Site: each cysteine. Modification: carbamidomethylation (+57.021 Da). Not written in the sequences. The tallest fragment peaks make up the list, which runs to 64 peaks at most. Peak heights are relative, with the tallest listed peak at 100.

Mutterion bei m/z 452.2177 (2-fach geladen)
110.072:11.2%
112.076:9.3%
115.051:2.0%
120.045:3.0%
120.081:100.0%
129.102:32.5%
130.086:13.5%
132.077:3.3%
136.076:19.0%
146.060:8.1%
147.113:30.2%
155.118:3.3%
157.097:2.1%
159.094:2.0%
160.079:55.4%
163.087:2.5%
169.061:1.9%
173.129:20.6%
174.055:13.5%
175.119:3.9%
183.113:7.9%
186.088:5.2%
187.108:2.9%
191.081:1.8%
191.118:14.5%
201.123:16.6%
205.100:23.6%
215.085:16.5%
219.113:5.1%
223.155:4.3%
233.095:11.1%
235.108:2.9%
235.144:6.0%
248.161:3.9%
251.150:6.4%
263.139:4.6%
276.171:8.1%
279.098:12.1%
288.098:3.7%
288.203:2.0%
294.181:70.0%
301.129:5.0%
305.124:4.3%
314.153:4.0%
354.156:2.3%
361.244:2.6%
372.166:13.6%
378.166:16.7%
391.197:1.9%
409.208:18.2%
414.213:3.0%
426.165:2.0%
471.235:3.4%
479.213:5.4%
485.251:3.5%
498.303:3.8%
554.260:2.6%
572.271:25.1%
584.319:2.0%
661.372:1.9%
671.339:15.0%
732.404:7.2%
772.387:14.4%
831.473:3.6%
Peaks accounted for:
ion	m/z
y1 +K	147.113
y2 +F	294.181
y3 +D	409.208
y4 +Y	572.271
y5 +V	671.339
y6 +T	772.387
b2 +MT	233.095
y1-H2O	129.102
y1-NH3	130.086
y2-H2O	276.171
y3-H2O	391.197
y4-H2O	554.260
b2-H2O	215.085
b3-H2O	314.153
a2	205.100
int TV-CO	173.129
int TV-H2O	183.113
int TV	201.123
int VY-CO	235.144
int VY	263.139
int YD	279.098
int VYD	378.166
int YDF	426.165
int TVYD	479.213
immonium F	120.081
immonium Y	136.076
Match: MTVYDFK, probability 99%
Mods: none; Formula: C42H62N8O12S; Calculated monoisotopic mass: 902.4208 Da; Intensity explained: 68%; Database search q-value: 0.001; Protein match: Nucleolar protein 11 (LOC118272354, A0A9R0EMV1); Protein positions: 228-234; Organism: Spodoptera frugiperda; Residues whose order the peaks leave open: none

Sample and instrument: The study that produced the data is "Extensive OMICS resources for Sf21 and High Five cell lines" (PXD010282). Organisms in this study: Spodoptera frugiperda and Trichoplusia ni. Recorded for this sample: strain: Sf21; material: cells; extract: tryptic peptides, high pH reversed-phase prefractionated; method: MaxQuant Andromeda peak list, HCD FTMS. Proteins were digested with trypsin. Fragment m/z values are singly charged equivalents where a charge could be assigned, and as recorded otherwise.